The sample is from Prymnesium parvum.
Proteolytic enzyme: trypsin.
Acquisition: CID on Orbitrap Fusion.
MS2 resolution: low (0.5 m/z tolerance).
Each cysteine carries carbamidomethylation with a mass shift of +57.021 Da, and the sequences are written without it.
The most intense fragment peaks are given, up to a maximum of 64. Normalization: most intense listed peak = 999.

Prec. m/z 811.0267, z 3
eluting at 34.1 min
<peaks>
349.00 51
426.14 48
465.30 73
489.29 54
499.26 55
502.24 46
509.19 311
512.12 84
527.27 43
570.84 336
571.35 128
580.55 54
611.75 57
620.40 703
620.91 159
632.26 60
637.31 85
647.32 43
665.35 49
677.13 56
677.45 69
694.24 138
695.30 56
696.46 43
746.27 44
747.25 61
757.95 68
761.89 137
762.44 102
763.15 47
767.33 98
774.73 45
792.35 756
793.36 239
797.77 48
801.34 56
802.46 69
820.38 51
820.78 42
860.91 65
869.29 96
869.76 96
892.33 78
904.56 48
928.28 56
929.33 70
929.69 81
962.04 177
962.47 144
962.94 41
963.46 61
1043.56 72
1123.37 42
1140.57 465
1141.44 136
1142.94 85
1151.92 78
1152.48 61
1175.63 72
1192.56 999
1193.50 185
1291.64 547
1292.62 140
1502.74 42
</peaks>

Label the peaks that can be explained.
792.35 y(7)
929.33 y(8)
1043.56 y(9)
1140.57 y(10)
570.84 y(10)^2+
620.40 y(11)^2+
869.76 y(17)^2+
1151.92 y(22)^2+
694.24 b(6)
892.33 b(8)
963.46 b(9)
1192.56 b(12)
1291.64 b(13)
1502.74 b(15)
820.38 b(16)^2+
904.56 b(18)^2+
637.31 b(13)-18^2+
509.19 b(4) or y(4)
962.04 y(19)^2+ or b(19)^2+
1142.94 b(22)^2+ or y(22)-18^2+
793.36 y(7) isotope
1141.44 y(10) isotope
1193.50 b(12) isotope
1292.62 b(13) isotope

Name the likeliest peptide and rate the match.
KGYCANPTAGGDVPNHPADCTTK
Posterior probability: 99%